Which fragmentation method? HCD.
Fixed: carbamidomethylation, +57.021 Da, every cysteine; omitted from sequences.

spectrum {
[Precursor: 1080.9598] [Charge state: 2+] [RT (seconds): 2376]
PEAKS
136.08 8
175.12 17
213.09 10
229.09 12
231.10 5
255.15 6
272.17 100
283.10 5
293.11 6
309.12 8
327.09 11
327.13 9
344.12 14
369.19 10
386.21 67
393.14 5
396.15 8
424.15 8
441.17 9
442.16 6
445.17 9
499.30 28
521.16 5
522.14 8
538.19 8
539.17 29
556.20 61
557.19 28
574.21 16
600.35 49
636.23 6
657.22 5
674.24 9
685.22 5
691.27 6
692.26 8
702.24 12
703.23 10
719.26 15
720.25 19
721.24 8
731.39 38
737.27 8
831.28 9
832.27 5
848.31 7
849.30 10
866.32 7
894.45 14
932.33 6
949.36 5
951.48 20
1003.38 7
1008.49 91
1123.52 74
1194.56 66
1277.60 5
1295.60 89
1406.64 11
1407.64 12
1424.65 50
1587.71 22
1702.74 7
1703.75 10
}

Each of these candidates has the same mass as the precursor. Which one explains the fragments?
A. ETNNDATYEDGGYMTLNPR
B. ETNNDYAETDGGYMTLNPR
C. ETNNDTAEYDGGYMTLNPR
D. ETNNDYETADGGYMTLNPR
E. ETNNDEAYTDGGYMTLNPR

D fits best. b and y ions matched: 14 for A, 16 for B, 14 for C, 19 for D and 14 for E.

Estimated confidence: high, 99%
Ion assignments:
175.12 y1
272.17 y2
386.21 y3
499.30 y4
600.35 y5
731.39 y6
894.45 y7
951.48 y8
1008.49 y9
1123.52 y10
1194.56 y11
1295.60 y12
1424.65 y13
1587.71 y14
1702.74 y15
231.10 b2
574.21 b5
737.27 b6
866.32 b7
255.15 y2-NH3
369.19 y3-NH3
1277.60 y12-H2O
1406.64 y13-H2O
213.09 b2-H2O
327.13 b3-H2O
441.17 b4-H2O
442.16 b4-NH3
556.20 b5-H2O
719.26 b6-H2O
720.25 b6-NH3
849.30 b7-NH3
949.36 b8-H2O
229.09 int(NN)
293.11 int(YE)
344.12 int(NND)
393.14 int(NDY)
445.17 int(TNND)
136.08 immonium Y
1407.64 y13-H2O isotope
1703.75 y15 isotope